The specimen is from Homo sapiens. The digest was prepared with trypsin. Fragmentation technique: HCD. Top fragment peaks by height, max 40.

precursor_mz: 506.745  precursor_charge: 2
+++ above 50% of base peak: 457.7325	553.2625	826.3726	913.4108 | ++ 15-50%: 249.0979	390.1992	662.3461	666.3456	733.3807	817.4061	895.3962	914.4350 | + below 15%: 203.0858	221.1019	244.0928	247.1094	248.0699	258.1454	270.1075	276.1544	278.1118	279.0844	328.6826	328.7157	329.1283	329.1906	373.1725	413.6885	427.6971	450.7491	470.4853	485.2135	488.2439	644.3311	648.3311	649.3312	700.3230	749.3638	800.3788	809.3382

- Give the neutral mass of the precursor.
  Result 1011.475 Da; calc: (m/z − 1.00728) × 2.

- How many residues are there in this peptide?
  8 residues.

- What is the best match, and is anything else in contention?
  VSC[Carbamidomethyl]LYNEK
ID confidence: 0.99

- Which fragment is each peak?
  - 913.4108: y7+
- 553.2625: y4+
- 826.3726: y6+
- 666.3456: y5+
- 390.1992: y3+
- 895.3962: y7-H2O+
- 329.1283: b3-H2O+
- 276.1544: y2+
- 809.3382: y6-NH3+
- 248.0699: int. SC[Carbamidomethyl]
- 649.3312: y5-NH3+
- 413.6885: y6++
- 258.1454: y2-H2O+
- 373.1725: y3-NH3+
- 648.3311: y5-H2O+
- 278.1118: int. YN
- 244.0928: int. NE

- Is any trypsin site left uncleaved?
  There are none.

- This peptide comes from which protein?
  RPA-related protein RADX (RADX, Q6NSI4), residues 134 to 141.